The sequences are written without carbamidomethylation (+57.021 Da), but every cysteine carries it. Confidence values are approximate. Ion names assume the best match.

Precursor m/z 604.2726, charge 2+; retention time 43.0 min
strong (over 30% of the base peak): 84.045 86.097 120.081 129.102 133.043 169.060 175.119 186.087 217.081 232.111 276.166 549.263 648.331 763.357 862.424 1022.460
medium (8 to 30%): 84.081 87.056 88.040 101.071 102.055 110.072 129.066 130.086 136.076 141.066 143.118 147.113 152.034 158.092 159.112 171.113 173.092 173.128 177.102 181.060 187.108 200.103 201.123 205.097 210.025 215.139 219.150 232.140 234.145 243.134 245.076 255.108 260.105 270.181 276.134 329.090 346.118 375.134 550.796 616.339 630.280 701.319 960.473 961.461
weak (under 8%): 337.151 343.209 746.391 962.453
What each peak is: y1 +R 175.119, y2 +T 276.166, y5 +SAD 549.263, y6 +V 648.331, y7 +D 763.357, y8 +V 862.424, y9 +C 1022.460, b2 +GQ 186.087, b3 +C 346.118, b2-NH3 169.060, b3-NH3 329.090, a2 158.092, int. CVD 375.134, immonium Q-NH3 84.045, immonium D 88.040, immonium Q 101.071, immonium C(cam) 133.043
Matches: {"GQCVDVSADTR": "confident"}
Elemental formula: C46H78N16O20S; Precursor mass error: +0.6 ppm; Cleavages seen: 7 of 10; Protein's organism: Danio rerio; Order not shown by the fragments: G1-Q2, S7-D9

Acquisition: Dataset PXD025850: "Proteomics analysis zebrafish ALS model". The analysed material came from Danio rerio. Sample details: material: whole larvae; time: 6 days post fertilization. The digest was prepared with trypsin. Instrument used: Q Exactive.